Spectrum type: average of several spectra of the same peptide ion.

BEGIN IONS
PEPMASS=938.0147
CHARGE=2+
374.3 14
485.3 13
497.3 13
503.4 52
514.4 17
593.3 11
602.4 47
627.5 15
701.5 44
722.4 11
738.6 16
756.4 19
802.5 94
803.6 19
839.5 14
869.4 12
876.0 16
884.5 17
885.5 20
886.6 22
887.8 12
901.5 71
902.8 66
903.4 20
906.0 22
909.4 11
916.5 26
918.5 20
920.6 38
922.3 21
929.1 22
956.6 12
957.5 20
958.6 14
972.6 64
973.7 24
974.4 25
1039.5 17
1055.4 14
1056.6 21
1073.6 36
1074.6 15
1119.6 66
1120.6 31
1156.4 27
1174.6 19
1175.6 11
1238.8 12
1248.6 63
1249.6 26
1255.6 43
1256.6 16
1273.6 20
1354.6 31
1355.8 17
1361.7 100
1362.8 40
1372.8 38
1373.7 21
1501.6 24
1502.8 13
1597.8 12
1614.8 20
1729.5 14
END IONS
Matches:
#1 VSNNVLEFAVTVVEINK	secure
Mods: none | Explained intensity: 74% | Bonds covered: 11 of 16 | Species: Schizosaccharomyces pombe
Matched peaks: 1361.7 = y12+, 802.5 = y7+, 901.5 = y8+, 1119.6 = y10+, 972.6 = y9+, 1248.6 = y11+, 503.4 = y4+, 602.4 = y5+, 701.5 = y6+, 1255.6 = b12-H2O+, 1362.8 = y12+ 13C, 1372.8 = b13+, 1073.6 = b10+, 1120.6 = y10+ 13C, 1249.6 = y11+ 13C, 974.4 = b9+, 973.7 = y9+ 13C, 929.1 = prec-H2O++, 886.6 = b8-NH3+, 1056.6 = b10-NH3+, 1373.7 = b13+ 13C, 1273.6 = b12+, 885.5 = b8-H2O+, 1614.8 = b15+, 957.5 = b9-NH3+, 903.4 = b8+, 756.4 = b7+, 1174.6 = b11+, 803.6 = y7+ 13C, 514.4 = b5+, 884.5 = y8-NH3+, 738.6 = b7-H2O+, 1256.6 = b12-H2O+ 13C, 1074.6 = b10+ 13C, 627.5 = b6+, 374.3 = y3+, 958.6 = b9-NH3+ 13C, 497.3 = b5-NH3+, 485.3 = y4-H2O+, 1597.8 = b15-NH3+, 956.6 = b9-H2O+, 1175.6 = b11+ 13C

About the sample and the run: Taxonomy: Schizosaccharomyces pombe. Fragmented by CID. The fragment scans are low resolution (about ±0.5 m/z).